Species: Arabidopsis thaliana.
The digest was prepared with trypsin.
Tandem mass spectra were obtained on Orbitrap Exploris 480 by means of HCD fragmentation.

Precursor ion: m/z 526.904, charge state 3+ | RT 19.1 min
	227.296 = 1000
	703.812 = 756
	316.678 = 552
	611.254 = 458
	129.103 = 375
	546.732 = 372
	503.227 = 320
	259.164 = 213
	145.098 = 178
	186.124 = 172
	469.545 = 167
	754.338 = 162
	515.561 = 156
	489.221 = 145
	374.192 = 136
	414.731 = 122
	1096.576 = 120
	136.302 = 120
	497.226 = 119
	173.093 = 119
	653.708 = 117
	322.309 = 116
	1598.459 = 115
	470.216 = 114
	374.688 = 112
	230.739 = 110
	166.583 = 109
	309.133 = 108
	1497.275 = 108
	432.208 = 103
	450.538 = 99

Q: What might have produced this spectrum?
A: ATGKEDDDDDRVSR (confident)

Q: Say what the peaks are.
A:
703.812,y12^2
316.678,y5^2
611.254,y10^2
546.732,y9^2
503.227,y13^3
259.164,y4^2
145.098,a2
186.124,GK internal
469.545,y12^3
754.338,y13^2
489.221,y8^2
374.192,y6^2
173.093,b2
450.538,y11^3